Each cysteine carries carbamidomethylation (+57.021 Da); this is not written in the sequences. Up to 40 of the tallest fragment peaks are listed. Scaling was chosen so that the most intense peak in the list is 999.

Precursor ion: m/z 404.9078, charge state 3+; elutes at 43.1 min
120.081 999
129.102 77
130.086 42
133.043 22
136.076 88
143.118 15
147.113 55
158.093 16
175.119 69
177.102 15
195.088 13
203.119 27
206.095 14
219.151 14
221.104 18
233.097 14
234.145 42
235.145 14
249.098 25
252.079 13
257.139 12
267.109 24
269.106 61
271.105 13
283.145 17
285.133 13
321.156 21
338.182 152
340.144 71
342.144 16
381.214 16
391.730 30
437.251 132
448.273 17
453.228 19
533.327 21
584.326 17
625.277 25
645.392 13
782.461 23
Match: FGIIHQTLGVK
Confidence: 0.99
Chemical formula: C57H93N15O14; Calculated mass: 1211.7026 Da
Ion assignments: 147.113 y1, 645.392 y6, 782.461 y7, 391.730 y7^2, 448.273 y8^2, 533.327 y10^2, 129.102 y1-18, 130.086 y1-17, 177.102 a2, 120.081 imm. F

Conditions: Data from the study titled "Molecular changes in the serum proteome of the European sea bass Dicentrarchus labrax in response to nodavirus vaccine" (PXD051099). Organism of origin: Dicentrarchus labrax. Conditions of this sample: material: blood serum. Protein cleavage by trypsin. The data come from Orbitrap Exploris 480.